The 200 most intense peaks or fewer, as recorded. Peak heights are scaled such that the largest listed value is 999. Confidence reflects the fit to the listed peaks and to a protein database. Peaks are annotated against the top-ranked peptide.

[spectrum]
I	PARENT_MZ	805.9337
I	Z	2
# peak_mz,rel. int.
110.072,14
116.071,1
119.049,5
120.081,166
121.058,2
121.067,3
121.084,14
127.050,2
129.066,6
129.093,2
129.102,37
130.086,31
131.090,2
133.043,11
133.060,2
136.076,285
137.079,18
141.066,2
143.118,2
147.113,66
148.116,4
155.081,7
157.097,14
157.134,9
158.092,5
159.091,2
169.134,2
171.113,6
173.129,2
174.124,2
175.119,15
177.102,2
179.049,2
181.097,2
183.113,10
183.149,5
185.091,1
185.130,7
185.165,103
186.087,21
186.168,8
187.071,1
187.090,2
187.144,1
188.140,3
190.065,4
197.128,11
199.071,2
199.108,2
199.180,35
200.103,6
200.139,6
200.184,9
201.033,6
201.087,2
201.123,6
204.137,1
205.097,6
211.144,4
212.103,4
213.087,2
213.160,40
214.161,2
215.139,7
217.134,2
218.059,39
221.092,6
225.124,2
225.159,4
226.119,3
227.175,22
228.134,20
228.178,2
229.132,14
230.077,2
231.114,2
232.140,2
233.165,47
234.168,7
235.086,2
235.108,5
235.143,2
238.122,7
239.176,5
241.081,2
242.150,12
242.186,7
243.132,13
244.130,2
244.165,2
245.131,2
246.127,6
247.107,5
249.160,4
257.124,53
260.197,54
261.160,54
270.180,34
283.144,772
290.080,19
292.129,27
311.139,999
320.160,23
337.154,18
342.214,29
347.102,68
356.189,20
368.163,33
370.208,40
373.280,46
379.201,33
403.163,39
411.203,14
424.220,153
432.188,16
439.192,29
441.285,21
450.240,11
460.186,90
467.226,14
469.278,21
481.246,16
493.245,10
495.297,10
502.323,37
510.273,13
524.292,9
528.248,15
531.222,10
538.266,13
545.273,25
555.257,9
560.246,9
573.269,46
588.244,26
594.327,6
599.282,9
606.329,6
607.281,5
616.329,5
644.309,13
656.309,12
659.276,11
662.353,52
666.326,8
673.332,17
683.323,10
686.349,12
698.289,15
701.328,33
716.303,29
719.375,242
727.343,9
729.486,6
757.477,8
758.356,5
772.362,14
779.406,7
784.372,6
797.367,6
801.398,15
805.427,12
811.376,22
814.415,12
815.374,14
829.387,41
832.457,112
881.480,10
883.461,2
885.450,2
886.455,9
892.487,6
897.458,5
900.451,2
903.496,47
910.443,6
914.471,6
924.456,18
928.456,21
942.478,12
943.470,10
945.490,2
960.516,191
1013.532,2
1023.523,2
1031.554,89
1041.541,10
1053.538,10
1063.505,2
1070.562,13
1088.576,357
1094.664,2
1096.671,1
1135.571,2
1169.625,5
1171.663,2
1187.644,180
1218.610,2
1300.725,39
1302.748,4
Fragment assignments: y1 = 147.113, y2 = 260.197, y3 = 373.280, y4 = 502.323, y5 = 662.353, y6 = 719.375, y7 = 832.457, y8 = 903.496, y9 = 960.516, y10 = 1031.554, y11 = 1088.576, y12 = 1187.644, y12^2 = 594.327, y13 = 1300.725, b2 = 311.139, b3 = 424.220, b8 = 779.406, b9 = 892.487, y1-H2O = 129.102, y1-NH3 = 130.086, y2-H2O = 242.186, y11-H2O = 1070.562, y12-H2O = 1169.625, a2 = 283.144, GA internal = 129.066, IG-CO internal = 143.118, VG internal = 157.097, AI-CO internal = 157.134, IG internal = 171.113, AI internal = 185.130, IV-CO internal = 185.165, GAG internal = 186.087, GC(+57.02)-CO internal = 190.065, LL-CO internal = 199.180, AGA internal = 200.103, IV internal = 213.160, EL-CO internal = 215.139, GC(+57.02) internal = 218.059, EL-H2O internal = 225.124, LL internal = 227.175, VGA internal = 228.134, FI-CO internal = 233.165, GAI internal = 242.150, EL internal = 243.132, GAGA internal = 257.124, FI internal = 261.160, IVG internal = 270.180, C(+57.02)E internal = 290.080, GC(+57.02)E internal = 347.102, C(+57.02)EL internal = 403.163, IGC(+57.02)E internal = 460.186, immonium F = 120.081, immonium C(cam) = 133.043, immonium Y = 136.076, immonium F isotope = 121.084, y1-NH3 isotope = 131.090, immonium Y isotope = 137.079, y1 isotope = 148.116, IV-CO internal isotope = 186.168, GAG internal isotope = 187.090, LL-CO internal isotope = 200.184, IV internal isotope = 214.161, LL internal isotope = 228.178, FI-CO internal isotope = 234.168
Best match: YFIVGAGAIGC(+57.02)ELLK
Est. probability: 0.99
Mods: carbamidomethylation on C11; Chemical formula: C75H119N17O20S; Calculated monoisotopic mass: 1609.8538 Da; Backbone bonds with an ion: 13 of 14; Neutral mass: 1609.853 Da; Order taken from the database: Y1-F2

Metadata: The study covers Spodoptera frugiperda and Trichoplusia ni. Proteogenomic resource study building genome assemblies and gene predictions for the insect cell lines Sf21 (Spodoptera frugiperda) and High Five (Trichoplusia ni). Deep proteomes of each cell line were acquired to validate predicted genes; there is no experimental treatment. Cleavage enzyme: trypsin. Multiply charged fragments may be listed at their singly charged m/z, since the data were charge-deconvoluted.